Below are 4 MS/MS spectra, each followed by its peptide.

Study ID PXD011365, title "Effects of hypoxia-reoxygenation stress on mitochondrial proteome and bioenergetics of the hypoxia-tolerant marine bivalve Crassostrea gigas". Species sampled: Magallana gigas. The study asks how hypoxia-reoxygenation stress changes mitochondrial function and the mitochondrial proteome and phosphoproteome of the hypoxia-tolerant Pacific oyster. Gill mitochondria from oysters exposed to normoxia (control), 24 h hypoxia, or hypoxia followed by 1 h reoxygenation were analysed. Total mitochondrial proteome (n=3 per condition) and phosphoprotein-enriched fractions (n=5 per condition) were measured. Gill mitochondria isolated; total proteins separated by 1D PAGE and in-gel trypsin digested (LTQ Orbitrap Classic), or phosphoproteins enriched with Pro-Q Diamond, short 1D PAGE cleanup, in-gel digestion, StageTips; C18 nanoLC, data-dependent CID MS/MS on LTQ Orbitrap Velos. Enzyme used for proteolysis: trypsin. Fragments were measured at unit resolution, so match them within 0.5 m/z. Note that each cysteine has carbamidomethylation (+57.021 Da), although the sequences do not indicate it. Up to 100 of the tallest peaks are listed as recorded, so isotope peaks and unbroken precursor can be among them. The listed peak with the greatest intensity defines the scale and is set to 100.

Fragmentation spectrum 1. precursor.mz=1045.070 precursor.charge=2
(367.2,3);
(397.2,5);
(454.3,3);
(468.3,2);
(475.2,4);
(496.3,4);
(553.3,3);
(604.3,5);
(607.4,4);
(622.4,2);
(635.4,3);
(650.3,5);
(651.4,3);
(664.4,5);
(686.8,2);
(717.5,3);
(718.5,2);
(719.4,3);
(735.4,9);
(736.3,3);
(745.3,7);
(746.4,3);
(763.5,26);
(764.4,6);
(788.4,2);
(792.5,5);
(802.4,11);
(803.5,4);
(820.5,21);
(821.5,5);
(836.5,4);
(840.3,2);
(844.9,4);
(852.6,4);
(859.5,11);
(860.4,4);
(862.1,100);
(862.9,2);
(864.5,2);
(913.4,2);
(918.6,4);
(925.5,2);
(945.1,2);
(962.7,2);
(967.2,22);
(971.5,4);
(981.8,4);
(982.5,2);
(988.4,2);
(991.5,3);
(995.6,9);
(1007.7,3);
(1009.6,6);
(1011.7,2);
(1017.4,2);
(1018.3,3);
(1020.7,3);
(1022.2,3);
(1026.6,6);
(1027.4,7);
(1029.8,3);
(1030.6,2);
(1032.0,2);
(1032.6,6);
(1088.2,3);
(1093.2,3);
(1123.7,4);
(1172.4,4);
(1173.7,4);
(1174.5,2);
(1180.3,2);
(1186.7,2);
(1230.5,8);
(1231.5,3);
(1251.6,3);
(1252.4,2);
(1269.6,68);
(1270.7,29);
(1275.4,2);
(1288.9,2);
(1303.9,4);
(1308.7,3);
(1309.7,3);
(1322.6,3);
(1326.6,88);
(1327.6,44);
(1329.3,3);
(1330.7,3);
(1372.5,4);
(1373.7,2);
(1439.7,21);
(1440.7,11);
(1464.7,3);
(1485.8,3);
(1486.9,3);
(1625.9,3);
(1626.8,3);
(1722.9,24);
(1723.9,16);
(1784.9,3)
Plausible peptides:
* VGPLPWLGPPTDAAIEGLASK [0.99]
Bond coverage: 12 of 20; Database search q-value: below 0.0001
Fragment assignments:
y5 475.2
y6 604.3
y7 717.5
y8 788.4
y9 859.5
y13 1269.6
y14 1326.6
y15 1439.7
y17 1722.9
y17^2+ 862.1
y19^2+ 967.2
y20^2+ 995.6
b4 367.2
b6 650.3
b7 763.5
b8 820.5
b12 1230.5
b15 1485.8
b18 1784.9
y13-H2O 1251.6
y14-H2O 1308.7
b7-H2O 745.3
b8-H2O 802.4
a7 735.4
a8 792.5
b6 M+1 651.4
b7 M+1 764.4
b8-H2O M+1 803.5
b8 M+1 821.5
y9 M+1 860.4
b12 M+1 1231.5
y13-H2O M+1 1252.4
y13 M+1 1270.7
y14 M+1 1327.6
y15 M+1 1440.7
b15 M+1 1486.9
y17 M+1 1723.9

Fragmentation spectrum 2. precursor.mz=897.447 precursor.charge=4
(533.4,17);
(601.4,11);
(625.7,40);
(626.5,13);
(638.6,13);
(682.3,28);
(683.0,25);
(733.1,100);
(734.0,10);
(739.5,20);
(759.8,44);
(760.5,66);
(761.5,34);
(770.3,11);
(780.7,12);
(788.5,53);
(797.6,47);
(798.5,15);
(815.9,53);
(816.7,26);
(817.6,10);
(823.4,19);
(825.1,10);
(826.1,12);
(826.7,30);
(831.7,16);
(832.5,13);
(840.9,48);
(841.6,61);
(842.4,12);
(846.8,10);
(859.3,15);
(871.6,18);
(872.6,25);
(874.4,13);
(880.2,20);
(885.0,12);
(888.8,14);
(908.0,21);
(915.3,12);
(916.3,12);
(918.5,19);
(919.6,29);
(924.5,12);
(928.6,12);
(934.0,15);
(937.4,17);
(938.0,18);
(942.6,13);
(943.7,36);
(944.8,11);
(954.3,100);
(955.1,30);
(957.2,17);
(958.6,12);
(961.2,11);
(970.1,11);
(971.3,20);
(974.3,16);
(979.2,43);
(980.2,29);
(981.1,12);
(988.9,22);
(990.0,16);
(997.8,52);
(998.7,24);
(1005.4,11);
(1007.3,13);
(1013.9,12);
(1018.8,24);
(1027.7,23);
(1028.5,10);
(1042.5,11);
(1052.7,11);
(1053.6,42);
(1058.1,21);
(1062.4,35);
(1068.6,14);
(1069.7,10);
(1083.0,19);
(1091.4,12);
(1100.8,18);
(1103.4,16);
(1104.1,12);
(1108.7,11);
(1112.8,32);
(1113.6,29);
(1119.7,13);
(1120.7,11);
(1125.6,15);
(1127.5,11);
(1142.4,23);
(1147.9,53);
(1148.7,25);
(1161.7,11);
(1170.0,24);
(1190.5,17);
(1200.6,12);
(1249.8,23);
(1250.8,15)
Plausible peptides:
* DVFQAAGVPVKFEEIYLSETNPSM(+15.99)SANLDTAVK [0.90]
Bond coverage: 9 of 32; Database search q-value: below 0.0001
Fragment assignments:
y7 760.5
y9 918.5
y12 1249.8
y14^2+ 733.1
y15^2+ 797.6
y16^2+ 840.9
y18^2+ 979.2
b8 788.5
b14^2+ 759.8
b17^2+ 954.3
b18^2+ 997.8
b19^2+ 1062.4
b20^2+ or b11 1112.8
y7 M+1 761.5
y12 M+1 1250.8

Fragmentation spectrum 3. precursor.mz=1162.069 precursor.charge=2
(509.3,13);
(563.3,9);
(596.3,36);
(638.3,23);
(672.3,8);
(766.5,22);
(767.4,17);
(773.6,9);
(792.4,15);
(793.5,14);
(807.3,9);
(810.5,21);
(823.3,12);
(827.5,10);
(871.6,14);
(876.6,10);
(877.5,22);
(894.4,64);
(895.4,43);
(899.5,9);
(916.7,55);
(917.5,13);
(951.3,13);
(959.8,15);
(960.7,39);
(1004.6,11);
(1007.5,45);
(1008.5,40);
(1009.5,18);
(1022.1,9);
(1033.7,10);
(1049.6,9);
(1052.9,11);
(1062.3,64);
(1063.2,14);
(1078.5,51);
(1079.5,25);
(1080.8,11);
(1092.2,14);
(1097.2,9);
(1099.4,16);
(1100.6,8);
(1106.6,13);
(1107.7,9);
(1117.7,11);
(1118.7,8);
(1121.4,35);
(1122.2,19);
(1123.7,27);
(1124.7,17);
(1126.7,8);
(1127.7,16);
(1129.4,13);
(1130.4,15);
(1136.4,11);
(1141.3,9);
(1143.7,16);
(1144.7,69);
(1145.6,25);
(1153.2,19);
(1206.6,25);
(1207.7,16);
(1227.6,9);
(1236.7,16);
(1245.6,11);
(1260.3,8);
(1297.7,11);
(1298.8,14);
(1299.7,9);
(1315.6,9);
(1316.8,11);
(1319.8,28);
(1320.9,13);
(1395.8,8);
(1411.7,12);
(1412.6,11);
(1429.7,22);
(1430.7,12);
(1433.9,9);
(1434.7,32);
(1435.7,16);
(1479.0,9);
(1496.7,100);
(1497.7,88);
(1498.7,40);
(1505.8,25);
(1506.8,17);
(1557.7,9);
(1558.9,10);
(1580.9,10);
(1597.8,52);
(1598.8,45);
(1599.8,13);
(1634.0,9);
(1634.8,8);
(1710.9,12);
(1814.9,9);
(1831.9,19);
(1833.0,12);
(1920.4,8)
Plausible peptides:
* SIGFSPTQADLQAIQQEYGNR [0.99]
Bond coverage: 13 of 20; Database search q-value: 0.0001
Fragment assignments:
y4 509.3
y5 638.3
y6 766.5
y7 894.4
y8 1007.5
y9 1078.5
y10 1206.6
y11 1319.8
y12 1434.7
y13 1505.8
y16 1831.9
y16^2+ 916.7
y18^2+ 1033.7
y19^2+ 1062.3
b10 1004.6
b11 1117.7
b12 1245.6
b14 1429.7
b7-H2O 672.3
b9-H2O 871.6
b12-H2O 1227.6
b13-H2O 1298.8
b14-H2O 1411.7
b17 or y16-NH3 1814.9
p-H2O^2+ 1153.2
y7 M+1 895.4
y9 M+1 1079.5
y10 M+1 1207.7
b13-H2O M+1 1299.7
y11 M+1 1320.9
b14-H2O M+1 1412.6
b14 M+1 1430.7
y12 M+1 1435.7
y13 M+1 1506.8
y16 M+1 1833.0

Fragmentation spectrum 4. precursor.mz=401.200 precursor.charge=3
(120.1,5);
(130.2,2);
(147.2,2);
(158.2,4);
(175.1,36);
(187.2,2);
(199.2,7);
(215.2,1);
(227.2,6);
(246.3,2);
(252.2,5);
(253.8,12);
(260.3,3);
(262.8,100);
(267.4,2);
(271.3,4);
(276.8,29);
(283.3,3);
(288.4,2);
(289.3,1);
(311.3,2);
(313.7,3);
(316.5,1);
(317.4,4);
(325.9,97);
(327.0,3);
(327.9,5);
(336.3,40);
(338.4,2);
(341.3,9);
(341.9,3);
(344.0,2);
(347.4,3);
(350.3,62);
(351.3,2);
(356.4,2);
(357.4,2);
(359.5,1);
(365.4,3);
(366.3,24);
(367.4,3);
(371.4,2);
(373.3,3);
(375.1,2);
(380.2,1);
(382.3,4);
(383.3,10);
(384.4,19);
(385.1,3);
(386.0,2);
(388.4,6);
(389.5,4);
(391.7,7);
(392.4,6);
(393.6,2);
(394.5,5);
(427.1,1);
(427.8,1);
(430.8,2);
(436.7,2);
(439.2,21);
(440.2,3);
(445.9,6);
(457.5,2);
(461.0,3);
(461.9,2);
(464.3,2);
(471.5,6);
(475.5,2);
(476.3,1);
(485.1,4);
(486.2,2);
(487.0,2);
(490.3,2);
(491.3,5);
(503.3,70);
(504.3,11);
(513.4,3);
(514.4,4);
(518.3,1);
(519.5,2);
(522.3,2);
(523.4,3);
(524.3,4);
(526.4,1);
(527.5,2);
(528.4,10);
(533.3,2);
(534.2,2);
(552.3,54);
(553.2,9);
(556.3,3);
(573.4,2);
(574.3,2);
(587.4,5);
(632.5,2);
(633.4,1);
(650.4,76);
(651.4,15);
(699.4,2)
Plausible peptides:
* GHDEIFDQLK [0.99]
Bond coverage: 6 of 9; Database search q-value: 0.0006
Fragment assignments:
y2 260.3
y3 388.4
y4 503.3
y5 650.4
y5^2+ 325.9
b4 439.2
b5 552.3
b5^2+ 276.8
b6 699.4
b6^2+ 350.3
b9^2+ 528.4
b6-H2O^2+ 341.3
imm F 120.1
b4 M+1 440.2
b5 M+1 553.2
y5 M+1 651.4